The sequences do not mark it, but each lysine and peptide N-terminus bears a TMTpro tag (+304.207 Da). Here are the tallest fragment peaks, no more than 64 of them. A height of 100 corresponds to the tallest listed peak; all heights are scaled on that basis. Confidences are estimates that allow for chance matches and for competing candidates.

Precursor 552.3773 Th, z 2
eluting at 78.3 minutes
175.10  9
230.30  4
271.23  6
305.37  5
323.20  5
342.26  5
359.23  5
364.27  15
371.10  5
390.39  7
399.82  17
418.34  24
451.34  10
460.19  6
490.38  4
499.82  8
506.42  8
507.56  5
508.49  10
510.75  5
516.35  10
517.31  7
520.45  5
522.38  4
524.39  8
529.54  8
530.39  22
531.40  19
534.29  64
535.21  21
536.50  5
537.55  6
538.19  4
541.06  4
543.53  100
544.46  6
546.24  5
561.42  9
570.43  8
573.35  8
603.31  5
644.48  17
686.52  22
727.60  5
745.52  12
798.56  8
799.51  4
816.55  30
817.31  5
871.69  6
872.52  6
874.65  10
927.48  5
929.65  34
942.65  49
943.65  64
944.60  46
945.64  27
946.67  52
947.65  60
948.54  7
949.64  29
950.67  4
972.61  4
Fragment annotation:
y1	175.10
y3	359.23
y5	573.35
y6	686.52
b1	418.34
b2	531.40
b3	644.48
b4	745.52
b5	816.55
b6	929.65
y2-NH3	271.23
y3-NH3	342.26
b4-H2O	727.60
b5-H2O	798.56
a1	390.39
precursor-H2O++	543.53
b5-H2O isotope	799.51
Match: LLITAIR
Confidence: 98%
Competing matches: none close
Modified residues: only the fixed ones
Molecular formula: C45[13C]7H95N11[15N]2O12
Mass error: +0.2 ppm
Explained intensity: 31%

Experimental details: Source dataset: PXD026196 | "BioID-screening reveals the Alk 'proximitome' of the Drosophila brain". The sample was sourced from Drosophila melanogaster. The study maps proteins in proximity to the receptor tyrosine kinase Alk in the Drosophila larval brain by in vivo proximity labelling with BirA*, TurboID and miniTurbo fused to endogenous Alk via CRISPR/Cas9 knock-in. Biotinylated proteins were enriched on streptavidin and quantified by multiplexed TMTpro LC-MS/MS against control brains. Sample conditions: material: larval brain; extract: streptavidin pull-down of biotinylated proteins. Digestion: trypsin. MS2 spectra: CID, acquired on Orbitrap Fusion Lumos. Fragment m/z values are accurate only to about 0.5.